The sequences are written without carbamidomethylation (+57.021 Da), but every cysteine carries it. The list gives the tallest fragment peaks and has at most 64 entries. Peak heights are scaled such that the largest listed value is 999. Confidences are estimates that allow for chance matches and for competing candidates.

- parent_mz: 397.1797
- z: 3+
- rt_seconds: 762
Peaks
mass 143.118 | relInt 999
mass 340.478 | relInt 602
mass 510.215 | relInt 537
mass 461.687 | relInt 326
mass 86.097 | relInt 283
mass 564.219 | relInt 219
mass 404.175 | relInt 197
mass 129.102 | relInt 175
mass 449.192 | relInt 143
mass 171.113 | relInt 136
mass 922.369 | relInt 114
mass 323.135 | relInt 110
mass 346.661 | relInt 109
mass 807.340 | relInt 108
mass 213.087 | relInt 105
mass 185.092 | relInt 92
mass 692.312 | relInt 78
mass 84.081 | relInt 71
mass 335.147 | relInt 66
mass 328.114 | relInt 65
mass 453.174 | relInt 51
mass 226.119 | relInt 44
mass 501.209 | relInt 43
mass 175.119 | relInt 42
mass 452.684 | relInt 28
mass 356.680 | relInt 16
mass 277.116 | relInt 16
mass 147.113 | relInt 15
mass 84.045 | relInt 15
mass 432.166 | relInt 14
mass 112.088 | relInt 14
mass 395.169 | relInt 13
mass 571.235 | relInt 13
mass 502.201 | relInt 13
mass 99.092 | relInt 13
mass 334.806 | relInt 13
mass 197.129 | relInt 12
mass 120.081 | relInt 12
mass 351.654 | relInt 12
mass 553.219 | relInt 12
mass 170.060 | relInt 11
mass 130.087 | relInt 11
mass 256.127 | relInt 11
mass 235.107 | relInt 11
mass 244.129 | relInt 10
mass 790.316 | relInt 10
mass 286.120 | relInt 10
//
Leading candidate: GIPDDKDNCR
Match probability: 99%
Modified residues: only the fixed ones
Calculated mass: 1188.5193 Da
Bond coverage: 8 of 9
Protein: Thrombospondin-1 (THBS1, P07996)
Taxon: Homo sapiens
Measured neutral mass: 1188.517 Da
Order taken from the database: G1-I2
Peak annotations: 84.081 imm K-NH3, 86.097 imm L/I, 112.088 imm R-NH3, 143.118 a2, 171.113 b2, 175.119 y1, 185.092 internal PD-CO, 213.087 internal PD, 244.129 internal DK, 328.114 internal PDD, 335.147 y2, 340.478 y8(3+), 346.661 y5(2+), 395.169 y6-H2O(2+), 404.175 y6(2+), 432.166 y3-NH3, 449.192 y3, 452.684 y7-H2O(2+), 453.174 y7-NH3(2+), 461.687 y7(2+), 501.209 y8-H2O(2+), 510.215 y8(2+), 564.219 y4, 571.235 internal PDDKD, 692.312 y5, 790.316 y6-NH3, 807.340 y6, 922.369 y7

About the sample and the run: Organism(s): Homo sapiens. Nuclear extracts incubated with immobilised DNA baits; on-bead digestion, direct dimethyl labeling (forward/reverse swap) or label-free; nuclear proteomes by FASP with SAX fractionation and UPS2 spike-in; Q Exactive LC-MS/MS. Experimental condition: material: peripheral blood mononuclear cell nuclear extract; treatment: none (nuclear proteome); extract: nuclear extract, FASP digest; method: label-free, SAX fractionation; fraction: SAX pH 3. Ions fragmented via HCD.